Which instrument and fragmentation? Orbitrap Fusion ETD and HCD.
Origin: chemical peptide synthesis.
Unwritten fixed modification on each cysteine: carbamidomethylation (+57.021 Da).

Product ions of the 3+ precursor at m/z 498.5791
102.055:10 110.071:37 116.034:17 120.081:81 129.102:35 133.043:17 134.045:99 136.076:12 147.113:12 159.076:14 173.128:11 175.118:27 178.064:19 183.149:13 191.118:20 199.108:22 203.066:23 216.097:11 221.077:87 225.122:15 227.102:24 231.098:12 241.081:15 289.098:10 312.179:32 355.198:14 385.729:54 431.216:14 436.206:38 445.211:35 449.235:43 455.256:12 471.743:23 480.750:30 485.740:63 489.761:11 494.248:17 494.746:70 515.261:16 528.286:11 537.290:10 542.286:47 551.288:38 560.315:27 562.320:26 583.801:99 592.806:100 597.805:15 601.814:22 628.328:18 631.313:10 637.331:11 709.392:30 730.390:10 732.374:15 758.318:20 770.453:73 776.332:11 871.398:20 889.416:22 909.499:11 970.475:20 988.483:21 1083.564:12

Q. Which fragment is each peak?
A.
102.055  a1
110.071  Imm-H
116.034  y1-H2O
134.045  y1
159.076  int. AS
203.066  y2-H2O
221.077  y2
231.098  a2
241.081  b2-H2O
436.206  b8-H2O 2+
445.211  b8 2+
485.740  b9-H2O 2+
494.746  b9 2+
542.286  b10-H2O 2+
551.288  b10 2+
592.806  b11-H2O 2+
601.814  b11 2+
628.328  b12-H2O 2+
637.331  b12 2+
758.318  b7-H2O
776.332  b7
871.398  b8-H2O
889.416  b8
970.475  b9-H2O
988.483  b9
1083.564  b10-H2O

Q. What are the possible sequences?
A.
1. EEATAHHLVLTASD: 99%